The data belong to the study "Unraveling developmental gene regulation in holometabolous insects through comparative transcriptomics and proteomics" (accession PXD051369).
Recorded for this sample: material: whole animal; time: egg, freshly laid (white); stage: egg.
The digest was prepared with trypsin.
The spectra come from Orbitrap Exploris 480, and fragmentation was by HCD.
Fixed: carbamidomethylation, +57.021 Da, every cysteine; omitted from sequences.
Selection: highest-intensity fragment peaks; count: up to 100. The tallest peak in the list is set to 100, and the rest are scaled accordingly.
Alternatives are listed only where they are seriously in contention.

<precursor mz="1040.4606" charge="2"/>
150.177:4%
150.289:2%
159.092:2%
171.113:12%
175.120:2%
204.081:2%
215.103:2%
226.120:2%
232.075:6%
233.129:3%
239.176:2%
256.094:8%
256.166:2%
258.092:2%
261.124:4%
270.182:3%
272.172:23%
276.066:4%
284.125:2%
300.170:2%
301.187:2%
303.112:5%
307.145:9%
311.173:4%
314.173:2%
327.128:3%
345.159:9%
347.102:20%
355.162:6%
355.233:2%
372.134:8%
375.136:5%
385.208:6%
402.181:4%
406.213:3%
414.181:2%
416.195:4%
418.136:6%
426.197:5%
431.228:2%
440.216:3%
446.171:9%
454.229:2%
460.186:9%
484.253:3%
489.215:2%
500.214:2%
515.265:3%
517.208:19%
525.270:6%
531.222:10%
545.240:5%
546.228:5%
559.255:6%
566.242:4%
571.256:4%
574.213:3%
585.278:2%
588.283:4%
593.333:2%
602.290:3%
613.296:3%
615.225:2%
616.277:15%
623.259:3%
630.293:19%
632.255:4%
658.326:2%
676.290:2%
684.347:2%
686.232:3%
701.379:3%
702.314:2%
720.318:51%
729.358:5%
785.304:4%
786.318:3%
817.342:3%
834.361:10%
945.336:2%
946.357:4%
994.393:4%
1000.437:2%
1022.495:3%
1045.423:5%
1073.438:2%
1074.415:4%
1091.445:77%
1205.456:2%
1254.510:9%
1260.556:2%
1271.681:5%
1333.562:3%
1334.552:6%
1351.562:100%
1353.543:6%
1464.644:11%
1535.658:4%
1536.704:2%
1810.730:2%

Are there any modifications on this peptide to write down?
Negative.

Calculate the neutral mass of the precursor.
Applying (m/z − 1.00728) × 2 yields 2078.907 Da.

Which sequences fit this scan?
AVVDCALPYPCNPGCVCK (99%)

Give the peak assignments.
1351.562 y11
1091.445 y9
720.318 y6
347.102 internal-DCA
616.277 b6
171.113 b2
1464.644 y12
834.361 y7
1254.510 y10
307.145 y2
446.171 internal-VDCA
460.186 internal-DCAL
345.159 internal-CAL
372.134 internal-PCN
232.075 internal-CA
385.208 b4
545.240 b5
375.136 internal-VDC
729.358 b7
546.228 y9 2+
1074.415 y9-NH3
588.283 a6
632.255 internal-PYPCN
276.066 internal-DC
261.124 internal-PY
566.242 y4
994.393 y8
270.182 b3
623.259 y5
233.129 internal-PY-CO
406.213 y3
817.342 y7-NH3
574.213 internal-PGCVC
314.173 internal-VVD
204.081 internal-CA-CO
1810.730 y15
676.290 y11 2+
258.092 internal-PC
215.103 internal-VD
414.181 internal-PGCV